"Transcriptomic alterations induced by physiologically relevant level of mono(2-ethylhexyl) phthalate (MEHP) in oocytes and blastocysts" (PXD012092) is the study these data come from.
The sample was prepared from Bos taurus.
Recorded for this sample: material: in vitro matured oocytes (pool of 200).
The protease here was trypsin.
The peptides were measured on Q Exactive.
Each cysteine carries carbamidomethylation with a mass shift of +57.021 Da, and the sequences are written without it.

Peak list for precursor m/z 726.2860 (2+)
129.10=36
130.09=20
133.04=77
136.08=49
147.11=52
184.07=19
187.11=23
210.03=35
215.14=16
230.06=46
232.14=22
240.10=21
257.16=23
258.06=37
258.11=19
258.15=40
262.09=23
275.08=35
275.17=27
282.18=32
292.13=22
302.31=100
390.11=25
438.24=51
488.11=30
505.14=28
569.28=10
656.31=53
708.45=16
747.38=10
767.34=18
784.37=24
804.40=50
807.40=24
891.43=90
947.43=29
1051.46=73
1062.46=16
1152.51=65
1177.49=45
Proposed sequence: CNDDYQSMYQK, 99%
Formula: C59H86N16O23S2 | Intensity explained: 52% | Bonds covered: 9 of 10 | Protein's organism: Bos taurus | Residues whose order the peaks leave open: C1-N2
Peak labels: 129.10 = y1-H2O+; 130.09 = y1-NH3+; 133.04 = a1+; 136.08 = immonium Y; 147.11 = y1+; 257.16 = y2-H2O+; 258.06 = b2-NH3+; 258.15 = y2-NH3+; 275.08 = b2+; 275.17 = y2+; 292.13 = internal YQ; 390.11 = b3+; 438.24 = y3+; 488.11 = b4-NH3+; 505.14 = b4+; 569.28 = y4+; 656.31 = y5+; 767.34 = y6-NH3+; 784.37 = y6+; 947.43 = y7+; 1062.46 = y8+; 1177.49 = y9+